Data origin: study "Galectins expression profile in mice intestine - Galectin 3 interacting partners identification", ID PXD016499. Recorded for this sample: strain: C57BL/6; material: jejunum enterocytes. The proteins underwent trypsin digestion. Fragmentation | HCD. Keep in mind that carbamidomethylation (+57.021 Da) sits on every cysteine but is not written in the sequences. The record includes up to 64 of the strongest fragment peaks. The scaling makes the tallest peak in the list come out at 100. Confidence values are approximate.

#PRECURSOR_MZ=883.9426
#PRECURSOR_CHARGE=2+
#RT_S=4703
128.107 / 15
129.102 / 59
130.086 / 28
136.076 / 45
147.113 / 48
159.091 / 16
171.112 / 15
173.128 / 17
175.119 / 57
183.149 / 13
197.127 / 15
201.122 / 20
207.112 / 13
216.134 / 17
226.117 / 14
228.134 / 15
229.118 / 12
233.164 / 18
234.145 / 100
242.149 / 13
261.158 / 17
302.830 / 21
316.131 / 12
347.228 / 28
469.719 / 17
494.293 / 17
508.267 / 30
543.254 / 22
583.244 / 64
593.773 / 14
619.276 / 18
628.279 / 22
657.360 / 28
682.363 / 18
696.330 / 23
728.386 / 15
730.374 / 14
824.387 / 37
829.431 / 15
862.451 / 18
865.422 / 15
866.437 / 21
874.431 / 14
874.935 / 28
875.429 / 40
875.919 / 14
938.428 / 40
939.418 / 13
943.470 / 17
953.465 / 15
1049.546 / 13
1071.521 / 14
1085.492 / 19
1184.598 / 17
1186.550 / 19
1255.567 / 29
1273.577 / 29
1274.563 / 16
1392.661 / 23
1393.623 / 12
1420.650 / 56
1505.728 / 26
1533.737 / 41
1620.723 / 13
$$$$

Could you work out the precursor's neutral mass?
The expression (m/z − 1.00728) × 2 evaluates to 1765.871 Da.

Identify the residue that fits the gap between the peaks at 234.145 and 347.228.
Peak-to-peak difference 113.083; matches leucine or isoleucine (L/I), residue mass 113.084.

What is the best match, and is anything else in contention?
[Gln->pyro-Glu]-QREADIQNFTSFISK
Conf.: 99%
Close rivals: n/a

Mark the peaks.
mz,ion
147.113,y_1
234.145,y_2
347.228,y_3
494.293,y_4
829.431,y_7
583.244,b_5
696.330,b_6
824.387,b_7
938.428,b_8
469.719,b_8 2+
1085.492,b_9
543.254,b_9 2+
1186.550,b_10
593.773,b_10 2+
1273.577,b_11
1420.650,b_12
1533.737,b_13
129.102,y_1-H2O
130.086,y_1-NH3
216.134,y_2-H2O
1255.567,b_11-H2O
628.279,b_11-H2O 2+
1505.728,a_13
874.935,precursor-H2O 2+
875.429,precursor-NH3 2+
173.128,int. IS-CO
201.122,int. IS
229.118,int. DI
233.164,int. FI-CO
242.149,int. IQ
261.158,int. FI

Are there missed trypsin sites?
Yes, 1: after R2.

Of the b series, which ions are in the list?
b5, b6, b7, b8, b9, b10, b11, b12 and b13.

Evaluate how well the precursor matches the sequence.
m/z calculated: 883.9390. Resulting error: +4.0 ppm.